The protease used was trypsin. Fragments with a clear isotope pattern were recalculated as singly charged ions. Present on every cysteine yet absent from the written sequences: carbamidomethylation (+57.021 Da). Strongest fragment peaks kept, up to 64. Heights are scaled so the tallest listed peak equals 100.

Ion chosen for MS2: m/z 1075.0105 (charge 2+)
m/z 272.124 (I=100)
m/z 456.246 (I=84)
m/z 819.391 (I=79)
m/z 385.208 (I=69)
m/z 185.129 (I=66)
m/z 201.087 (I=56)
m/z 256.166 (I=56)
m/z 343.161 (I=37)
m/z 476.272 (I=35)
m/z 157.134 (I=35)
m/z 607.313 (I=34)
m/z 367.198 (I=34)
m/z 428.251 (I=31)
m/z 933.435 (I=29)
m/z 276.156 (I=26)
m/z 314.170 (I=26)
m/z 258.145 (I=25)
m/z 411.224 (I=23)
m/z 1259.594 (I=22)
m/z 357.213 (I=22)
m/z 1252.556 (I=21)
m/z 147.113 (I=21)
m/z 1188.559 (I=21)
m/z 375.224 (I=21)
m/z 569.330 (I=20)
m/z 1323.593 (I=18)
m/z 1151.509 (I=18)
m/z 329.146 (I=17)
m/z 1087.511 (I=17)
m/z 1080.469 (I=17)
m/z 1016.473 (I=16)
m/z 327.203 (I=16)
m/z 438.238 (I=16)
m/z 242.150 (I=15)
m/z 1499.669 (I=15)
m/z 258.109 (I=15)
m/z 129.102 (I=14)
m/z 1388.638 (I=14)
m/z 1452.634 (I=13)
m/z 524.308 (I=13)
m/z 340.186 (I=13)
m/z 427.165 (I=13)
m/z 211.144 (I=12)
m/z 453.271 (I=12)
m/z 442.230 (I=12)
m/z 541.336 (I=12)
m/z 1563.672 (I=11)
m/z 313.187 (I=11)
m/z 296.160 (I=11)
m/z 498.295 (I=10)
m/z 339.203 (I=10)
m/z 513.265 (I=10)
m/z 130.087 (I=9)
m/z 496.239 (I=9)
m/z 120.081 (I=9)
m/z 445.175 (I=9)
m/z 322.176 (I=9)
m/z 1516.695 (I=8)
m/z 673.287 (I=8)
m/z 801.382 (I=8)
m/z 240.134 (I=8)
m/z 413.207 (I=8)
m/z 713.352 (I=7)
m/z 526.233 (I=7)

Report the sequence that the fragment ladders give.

The precursor's neutral mass is 2148.006 Da, given m/z 1075.0105 and charge 2+.

We read the y series from the C-terminus, starting from water plus a proton (19.018):
y1 147.113: +128.095 = K
y2 276.156: +129.043 = E
y3 375.224: +99.068 = V
y4 476.272: +101.048 = T
y5 607.313: +131.041 = M
y7 819.391: +212.078 = a gap that could be D + P
y8 933.435: +114.044 = N
y9 1080.469: +147.034 = M(+15.99)
y10 1151.509: +71.040 = A
y11 1252.556: +101.047 = T
y12 1323.593: +71.037 = A
y13 1452.634: +129.041 = E
Remaining mass between the last y ion and MH+: 696.38 = a gap, left open

Here is the b series, read from the N-terminus and starting from a proton (1.007):
b2 185.129: +184.122 = a gap that could be A + L/I
b3 256.166: +71.037 = A
b4 385.208: +129.042 = E
b5 456.246: +71.038 = A
b6 569.330: +113.084 = L/I

Across the two ladders, b 569.330 to the complement of y 1452.634: 128.06 = Q

Combined: [gap 184.122]AEALQEATAM[+15.9949]N[gap 212.078]MTVEK. These steps give only the mass of each gap. L = Leu or Ile.

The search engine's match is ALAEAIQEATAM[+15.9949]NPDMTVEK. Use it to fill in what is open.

184.122: AL, 184.121 by calculation
212.078: PD, 212.080 by calculation
Calculated mass 2148.008 Da; observed 2148.006 Da.

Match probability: 99%
Peak labels:
mz,ion
129.102,y1-H2O
130.087,y1-NH3
147.113,y1
157.134,a2
185.129,b2
201.087,internal AE
242.150,internal IQ
256.166,b3
258.109,internal QE
258.145,y2-H2O
272.124,internal AEA
276.156,y2
296.160,internal LAE-H2O
313.187,internal AIQ
314.170,internal LAE
329.146,internal QEA
357.213,y3-H2O
367.198,b4-H2O
375.224,y3
385.208,b4
428.251,a5
438.238,b5-H2O
442.230,internal EAIQ
445.175,internal PDMT
456.246,b5
476.272,y4
541.336,a6
569.330,b6
607.313,y5
673.287,internal PDMTVE
801.382,y7-H2O
819.391,y7
933.435,y8
1016.473,y9-CH4SO
1080.469,y9
1087.511,y10-CH4SO
1151.509,y10
1188.559,y11-CH4SO
1252.556,y11
1259.594,y12-CH4SO
1323.593,y12
1388.638,y13-CH4SO
1452.634,y13
1516.695,y14-CH4SO
1563.672,y14-NH3